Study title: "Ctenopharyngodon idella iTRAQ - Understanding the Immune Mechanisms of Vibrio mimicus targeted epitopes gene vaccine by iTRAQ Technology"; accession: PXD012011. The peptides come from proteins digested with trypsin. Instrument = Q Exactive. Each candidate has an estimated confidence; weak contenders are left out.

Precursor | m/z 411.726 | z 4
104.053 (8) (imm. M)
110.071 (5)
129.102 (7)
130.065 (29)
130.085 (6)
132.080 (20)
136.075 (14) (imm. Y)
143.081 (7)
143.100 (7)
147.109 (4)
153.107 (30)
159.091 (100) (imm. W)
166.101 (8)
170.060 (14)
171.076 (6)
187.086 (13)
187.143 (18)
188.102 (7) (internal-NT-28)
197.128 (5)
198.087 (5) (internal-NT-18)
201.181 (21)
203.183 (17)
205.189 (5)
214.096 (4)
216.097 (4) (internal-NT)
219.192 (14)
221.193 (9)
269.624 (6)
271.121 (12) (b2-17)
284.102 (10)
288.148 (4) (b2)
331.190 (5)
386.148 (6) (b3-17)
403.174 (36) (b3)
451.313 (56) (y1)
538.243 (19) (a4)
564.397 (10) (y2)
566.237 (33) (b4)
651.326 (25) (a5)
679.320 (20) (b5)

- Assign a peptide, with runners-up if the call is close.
  1) MRDYIWNTLK[+304.2054] (99%)

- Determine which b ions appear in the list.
  b2, b3, b4 and b5.

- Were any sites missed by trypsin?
  Yes, 1: after R2.

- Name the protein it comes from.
  Citrate synthase (CS, I3RLL2), residues 239 to 248.

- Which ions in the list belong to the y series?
  y1 and y2.